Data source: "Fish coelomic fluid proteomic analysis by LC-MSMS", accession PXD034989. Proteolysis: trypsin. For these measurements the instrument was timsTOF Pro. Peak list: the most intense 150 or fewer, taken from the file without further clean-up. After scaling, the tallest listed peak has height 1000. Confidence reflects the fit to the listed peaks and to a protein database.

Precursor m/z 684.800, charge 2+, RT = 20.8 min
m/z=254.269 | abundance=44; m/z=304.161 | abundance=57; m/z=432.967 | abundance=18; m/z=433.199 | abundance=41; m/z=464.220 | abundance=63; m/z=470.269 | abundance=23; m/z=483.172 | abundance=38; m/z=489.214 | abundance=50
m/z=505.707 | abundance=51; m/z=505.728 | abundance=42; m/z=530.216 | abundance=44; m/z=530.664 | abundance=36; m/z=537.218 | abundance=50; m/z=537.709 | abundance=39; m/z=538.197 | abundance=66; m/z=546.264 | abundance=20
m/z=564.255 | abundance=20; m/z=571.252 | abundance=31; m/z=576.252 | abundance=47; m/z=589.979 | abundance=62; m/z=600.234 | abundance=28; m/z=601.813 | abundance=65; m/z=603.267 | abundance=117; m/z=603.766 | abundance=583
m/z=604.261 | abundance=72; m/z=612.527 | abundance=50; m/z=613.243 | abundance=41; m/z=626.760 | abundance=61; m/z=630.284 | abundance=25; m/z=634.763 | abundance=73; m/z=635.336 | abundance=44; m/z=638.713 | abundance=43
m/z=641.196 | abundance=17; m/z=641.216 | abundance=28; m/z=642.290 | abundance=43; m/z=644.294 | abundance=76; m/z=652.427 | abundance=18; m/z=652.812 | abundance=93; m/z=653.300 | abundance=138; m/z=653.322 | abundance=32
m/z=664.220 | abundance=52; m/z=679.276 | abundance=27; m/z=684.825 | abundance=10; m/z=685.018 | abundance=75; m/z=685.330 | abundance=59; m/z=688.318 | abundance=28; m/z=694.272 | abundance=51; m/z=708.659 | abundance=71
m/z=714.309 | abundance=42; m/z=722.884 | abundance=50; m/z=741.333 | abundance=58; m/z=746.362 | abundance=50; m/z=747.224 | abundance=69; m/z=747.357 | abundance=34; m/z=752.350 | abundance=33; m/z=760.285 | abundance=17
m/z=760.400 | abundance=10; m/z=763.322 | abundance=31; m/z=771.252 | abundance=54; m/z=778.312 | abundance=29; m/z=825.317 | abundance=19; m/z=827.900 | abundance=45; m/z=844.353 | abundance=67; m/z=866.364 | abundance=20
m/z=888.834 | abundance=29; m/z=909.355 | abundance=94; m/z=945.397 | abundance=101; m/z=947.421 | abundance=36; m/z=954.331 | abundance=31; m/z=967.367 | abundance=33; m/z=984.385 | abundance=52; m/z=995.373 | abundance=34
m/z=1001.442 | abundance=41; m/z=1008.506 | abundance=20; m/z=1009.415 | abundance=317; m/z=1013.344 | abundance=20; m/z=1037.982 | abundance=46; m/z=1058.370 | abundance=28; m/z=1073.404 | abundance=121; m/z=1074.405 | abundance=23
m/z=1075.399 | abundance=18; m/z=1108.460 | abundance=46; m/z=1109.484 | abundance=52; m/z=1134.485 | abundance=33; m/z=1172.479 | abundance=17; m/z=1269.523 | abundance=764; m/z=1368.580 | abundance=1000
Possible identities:
1. VPVTM(ox)MNM(ox)EER (70%)
2. VPVTM(ox)M(ox)NMEER (20%)
3. VPVTMM(ox)NM(ox)EER (10%)
Same sequence; the site is what is uncertain.
Protein: Thyroxine-binding globulin (LOC116062600, A0A8D0A8G9); Precursor neutral mass: 1367.585 Da
Labelled peaks, taking the likeliest candidate: 1269.52 [y10], 1073.40 [y8], 626.76 [y10-NH3++], 304.16 [y2], 694.27 [y5], 433.20 [y3], 1001.44 [b9-CH4SO], 954.33 [y7-H2O], 630.28 [y5-CH4SO], 1074.41 [y8 isotope], 825.32 [y6], 1172.48 [y9]